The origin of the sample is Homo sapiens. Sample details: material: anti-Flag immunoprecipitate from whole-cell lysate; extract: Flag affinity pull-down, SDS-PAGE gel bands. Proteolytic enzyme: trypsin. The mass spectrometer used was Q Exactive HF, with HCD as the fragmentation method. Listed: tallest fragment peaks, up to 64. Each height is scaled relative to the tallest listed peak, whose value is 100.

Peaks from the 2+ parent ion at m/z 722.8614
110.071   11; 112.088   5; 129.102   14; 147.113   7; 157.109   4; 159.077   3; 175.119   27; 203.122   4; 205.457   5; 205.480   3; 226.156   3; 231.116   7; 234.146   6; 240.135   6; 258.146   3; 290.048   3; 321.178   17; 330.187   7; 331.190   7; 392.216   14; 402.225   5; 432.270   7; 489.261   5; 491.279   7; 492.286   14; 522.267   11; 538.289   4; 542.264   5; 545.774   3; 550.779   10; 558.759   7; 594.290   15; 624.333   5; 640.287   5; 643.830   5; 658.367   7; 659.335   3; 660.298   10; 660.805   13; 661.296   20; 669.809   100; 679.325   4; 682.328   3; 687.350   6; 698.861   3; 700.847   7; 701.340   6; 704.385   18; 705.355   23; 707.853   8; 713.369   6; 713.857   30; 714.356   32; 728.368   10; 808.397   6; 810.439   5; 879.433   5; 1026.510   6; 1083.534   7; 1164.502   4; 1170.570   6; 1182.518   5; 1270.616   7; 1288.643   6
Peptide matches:
- ASVSGPNSPSETRR, probability 0.99
Modified residues: none | Monoisotopic mass: 1443.7066 Da | Error: +1.1 ppm | Share of listed intensity explained: 33% | Bonds covered: 7 of 13 | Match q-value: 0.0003 | From protein: E3 ubiquitin-protein ligase Midline-1 (MID1, O15344) | Residues whose order the peaks leave open: P6-E11, T12-R13
Ion assignments:
immonium R-NH3: 112.09
y1-H2O: 157.11
b2: 159.08
y1: 175.12
b3-H2O: 240.14
b3: 258.15
y3: 432.27
y9²⁺: 522.27
y10-NH3²⁺: 542.26
y10²⁺: 550.78
y11²⁺: 594.29
y12²⁺: 643.83
b8-H2O: 682.33
y13²⁺: 687.35
p-H2O²⁺: 713.86
p-NH3²⁺: 714.36
y6-NH3: 728.37
y9-NH3: 1026.51
y10-NH3: 1083.53
y11-NH3: 1170.57
b13: 1270.62